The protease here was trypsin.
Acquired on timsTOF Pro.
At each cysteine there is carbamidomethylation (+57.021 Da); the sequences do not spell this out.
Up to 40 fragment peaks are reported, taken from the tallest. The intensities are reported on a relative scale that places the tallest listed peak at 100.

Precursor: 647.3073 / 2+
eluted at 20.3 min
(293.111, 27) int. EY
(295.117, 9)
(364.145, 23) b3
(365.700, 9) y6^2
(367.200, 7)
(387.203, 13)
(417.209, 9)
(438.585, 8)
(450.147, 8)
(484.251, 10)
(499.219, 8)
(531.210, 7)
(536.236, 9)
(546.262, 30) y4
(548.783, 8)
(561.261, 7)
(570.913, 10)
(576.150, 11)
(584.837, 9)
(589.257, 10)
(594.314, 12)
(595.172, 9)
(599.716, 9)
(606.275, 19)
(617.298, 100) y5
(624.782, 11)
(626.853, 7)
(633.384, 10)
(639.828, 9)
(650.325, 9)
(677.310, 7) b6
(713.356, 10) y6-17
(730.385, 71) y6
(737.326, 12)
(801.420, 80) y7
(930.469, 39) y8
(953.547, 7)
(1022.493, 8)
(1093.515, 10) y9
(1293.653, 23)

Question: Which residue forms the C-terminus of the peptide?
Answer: Arginine, i.e. R.

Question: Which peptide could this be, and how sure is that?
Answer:
- AEYEALAEQNR	0.99

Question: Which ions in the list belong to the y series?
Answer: y4, y5, y6, y7, y8 and y9.

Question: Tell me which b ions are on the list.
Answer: b3 and b6.

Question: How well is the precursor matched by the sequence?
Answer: Theoretical m/z 647.3071; mass error +0.3 ppm.